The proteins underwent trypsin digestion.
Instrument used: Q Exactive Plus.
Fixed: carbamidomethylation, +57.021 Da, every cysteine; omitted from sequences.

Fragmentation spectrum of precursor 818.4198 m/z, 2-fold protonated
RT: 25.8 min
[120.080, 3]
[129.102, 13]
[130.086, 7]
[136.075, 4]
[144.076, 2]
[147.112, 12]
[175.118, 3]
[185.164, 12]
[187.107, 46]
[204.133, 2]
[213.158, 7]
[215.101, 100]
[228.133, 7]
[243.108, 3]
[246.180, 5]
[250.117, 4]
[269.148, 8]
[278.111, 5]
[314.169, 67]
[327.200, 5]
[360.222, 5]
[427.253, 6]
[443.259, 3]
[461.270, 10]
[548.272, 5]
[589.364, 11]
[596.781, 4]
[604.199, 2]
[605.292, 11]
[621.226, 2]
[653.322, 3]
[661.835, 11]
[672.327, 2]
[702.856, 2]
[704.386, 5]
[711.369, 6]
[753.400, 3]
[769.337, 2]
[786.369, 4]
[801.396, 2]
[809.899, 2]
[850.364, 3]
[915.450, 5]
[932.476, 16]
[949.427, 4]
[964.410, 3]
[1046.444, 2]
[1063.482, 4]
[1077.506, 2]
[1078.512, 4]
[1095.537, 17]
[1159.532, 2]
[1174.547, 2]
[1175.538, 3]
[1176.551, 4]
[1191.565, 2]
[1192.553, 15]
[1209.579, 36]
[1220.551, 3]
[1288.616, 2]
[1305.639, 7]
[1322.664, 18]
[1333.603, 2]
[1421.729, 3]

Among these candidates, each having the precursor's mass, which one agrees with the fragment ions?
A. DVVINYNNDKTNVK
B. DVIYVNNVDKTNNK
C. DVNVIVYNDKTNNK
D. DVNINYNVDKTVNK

A, namely DVVINYNNDKTNVK. Looking at matched b and y ions, we get 18 for A, 5 for B, 6 for C and 8 for D.

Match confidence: 99%
Identified fragments:
147.112 y1
246.180 y2
360.222 y3
461.270 y4
589.364 y5
704.386 y6
932.476 y8
1095.537 y9
548.272 y9²⁺
1209.579 y10
605.292 y10²⁺
1322.664 y11
661.835 y11²⁺
1421.729 y12
711.369 y12²⁺
215.101 b2
314.169 b3
427.253 b4
129.102 y1-H2O
130.086 y1-NH3
443.259 y4-H2O
915.450 y8-NH3
1078.512 y9-NH3
1191.565 y10-H2O
1192.553 y10-NH3
596.781 y10-NH3²⁺
1305.639 y11-NH3
653.322 y11-NH3²⁺
702.856 y12-NH3²⁺
187.107 a2
809.899 precursor-NH3²⁺
185.164 VI-CO internal
213.158 VI internal
228.133 IN internal
250.117 NY-CO internal
278.111 NY internal
327.200 VIN internal
136.075 Imm-Y